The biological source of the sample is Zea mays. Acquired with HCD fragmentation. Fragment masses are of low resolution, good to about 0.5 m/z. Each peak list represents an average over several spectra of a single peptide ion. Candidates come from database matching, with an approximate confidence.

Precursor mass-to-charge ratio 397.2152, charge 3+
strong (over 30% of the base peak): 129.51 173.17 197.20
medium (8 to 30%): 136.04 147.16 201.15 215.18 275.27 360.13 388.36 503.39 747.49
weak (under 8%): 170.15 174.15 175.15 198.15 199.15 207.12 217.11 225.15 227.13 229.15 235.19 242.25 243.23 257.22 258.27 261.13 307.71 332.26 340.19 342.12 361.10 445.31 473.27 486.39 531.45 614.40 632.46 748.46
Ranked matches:
* SIEIDEDIKK, 99%
Modified residues: none
Chemical formula: C51H88N12O20
Backbone bonds with an ion: 7 of 9
Stretches of unproven order: S1-I2, E3-I4
Peak identities: 147.16 [y1]; 173.17 [a2]; 201.15 [b2]; 257.22 [y2-H2O]; 275.27 [y2]; 388.36 [y3]; 503.39 [y4]; 614.40 [y5-H2O]; 632.46 [y5]; 747.49 [y6]; 748.46 [y6 13C]